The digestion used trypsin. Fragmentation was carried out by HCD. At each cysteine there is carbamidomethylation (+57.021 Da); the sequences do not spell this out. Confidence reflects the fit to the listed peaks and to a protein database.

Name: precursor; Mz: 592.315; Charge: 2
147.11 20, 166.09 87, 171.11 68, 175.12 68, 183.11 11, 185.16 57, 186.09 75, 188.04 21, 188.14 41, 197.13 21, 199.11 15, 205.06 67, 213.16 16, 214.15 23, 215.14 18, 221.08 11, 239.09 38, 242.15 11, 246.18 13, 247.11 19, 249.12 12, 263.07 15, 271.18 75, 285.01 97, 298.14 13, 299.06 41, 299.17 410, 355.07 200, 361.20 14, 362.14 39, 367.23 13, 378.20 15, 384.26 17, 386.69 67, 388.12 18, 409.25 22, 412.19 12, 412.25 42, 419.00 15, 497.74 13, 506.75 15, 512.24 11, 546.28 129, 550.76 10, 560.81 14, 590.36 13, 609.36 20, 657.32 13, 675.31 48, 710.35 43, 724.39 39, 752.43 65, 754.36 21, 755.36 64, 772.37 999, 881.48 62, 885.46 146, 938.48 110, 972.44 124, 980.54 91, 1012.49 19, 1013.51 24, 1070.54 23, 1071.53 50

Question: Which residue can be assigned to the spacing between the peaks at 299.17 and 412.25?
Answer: The two peaks differ by 113.08; this matches leucine or isoleucine (L/I), residue mass 113.08.

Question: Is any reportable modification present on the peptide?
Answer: None to report.

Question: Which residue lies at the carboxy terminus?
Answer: The residue is arginine (R).

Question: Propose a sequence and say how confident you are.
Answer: LGQLPEGQWR
Confidence in the match: 99%
Alternative assignments: n/a

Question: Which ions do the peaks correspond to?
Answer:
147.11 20 [n/a], 166.09 87 [n/a], 171.11 68 [b2], 175.12 68 [y1], 183.11 11 [n/a], 185.16 57 [n/a], 186.09 75 [int. GQ], 188.04 21 [n/a], 188.14 41 [n/a], 197.13 21 [n/a], 199.11 15 [n/a], 205.06 67 [n/a], 213.16 16 [n/a], 214.15 23 [int. QL-28], 215.14 18 [n/a], 221.08 11 [n/a], 239.09 38 [n/a], 242.15 11 [int. QL], 246.18 13 [n/a], 247.11 19 [n/a], 249.12 12 [n/a], 263.07 15 [n/a], 271.18 75 [a3], 285.01 97 [n/a], 298.14 13 [n/a], 299.06 41 [n/a], 299.17 410 [b3], 355.07 200 [n/a], 361.20 14 [y2], 362.14 39 [n/a], 367.23 13 [n/a], 378.20 15 [n/a], 384.26 17 [a4], 386.69 67 [y6^2+], 388.12 18 [n/a], 409.25 22 [n/a], 412.19 12 [n/a], 412.25 42 [b4], 419.00 15 [n/a], 497.74 13 [n/a], 506.75 15 [n/a], 512.24 11 [n/a], 546.28 129 [y4], 550.76 10 [n/a], 560.81 14 [n/a], 590.36 13 [n/a], 609.36 20 [n/a], 657.32 13 [y5-18], 675.31 48 [y5], 710.35 43 [n/a], 724.39 39 [n/a], 752.43 65 [n/a], 754.36 21 [y6-18], 755.36 64 [y6-17], 772.37 999 [y6], 881.48 62 [n/a], 885.46 146 [y7], 938.48 110 [n/a], 972.44 124 [n/a], 980.54 91 [n/a], 1012.49 19 [n/a], 1013.51 24 [y8], 1070.54 23 [y9], 1071.53 50 [n/a]